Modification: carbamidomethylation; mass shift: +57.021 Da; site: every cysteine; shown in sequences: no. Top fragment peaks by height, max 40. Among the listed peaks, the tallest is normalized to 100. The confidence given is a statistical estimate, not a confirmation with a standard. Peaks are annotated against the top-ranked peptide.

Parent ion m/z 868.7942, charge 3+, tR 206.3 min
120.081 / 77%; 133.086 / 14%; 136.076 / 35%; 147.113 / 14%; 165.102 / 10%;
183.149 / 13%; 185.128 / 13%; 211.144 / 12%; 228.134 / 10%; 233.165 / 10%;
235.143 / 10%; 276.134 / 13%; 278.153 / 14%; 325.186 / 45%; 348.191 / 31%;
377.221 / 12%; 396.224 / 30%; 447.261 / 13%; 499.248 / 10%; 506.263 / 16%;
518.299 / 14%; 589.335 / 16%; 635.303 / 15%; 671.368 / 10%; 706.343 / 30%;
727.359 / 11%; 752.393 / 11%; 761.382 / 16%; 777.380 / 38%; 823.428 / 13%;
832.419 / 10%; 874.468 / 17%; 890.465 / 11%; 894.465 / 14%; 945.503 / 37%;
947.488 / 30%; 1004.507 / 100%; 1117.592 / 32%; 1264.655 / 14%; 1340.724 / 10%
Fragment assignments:
147.113  y1 +K
278.153  y2 +M
377.221  y3 +V
506.263  y4 +E
635.303  y5 +Q(deam)
706.343  y6 +A
777.380  y7 +A
890.465  y8 +L
947.488  y9 +G
1004.507  y10 +G
1117.592  y11 +I
1264.655  y12 +F
185.128  b2 +LA
348.191  b3 +Y
447.261  b4 +V
518.299  b5 +A
589.335  b6 +A
761.382  b8 +GD
874.468  b9 +L
945.503  b10 +A
1340.724  b14
183.149  PI-CO internal
211.144  PI internal
228.134  IN internal
325.186  PIN internal
396.224  APIN internal
120.081  Imm-F
136.076  Imm-Y
Best candidate: LAYVAAGDLAPINAFIGGLAAQ(deam)EVMK
Estimated confidence: near certain, 99%
Close rivals: -
Molecular formula: C119H190N28O35S
Matched intensity: 84%
Protein: Ubiquitin-like modifier-activating enzyme 1 (UBA1, P22314)
Residues: 386-411
Taxon: Homo sapiens
Measured neutral mass: 2603.361 Da
Residues whose order the peaks leave open: L1-A2, G7-D8, P11-A14

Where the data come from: Species sampled: Homo sapiens. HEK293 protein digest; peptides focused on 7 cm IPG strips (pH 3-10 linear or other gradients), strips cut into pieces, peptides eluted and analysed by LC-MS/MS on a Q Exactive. The digest was prepared with trypsin. Note that fragmentation was by HCD.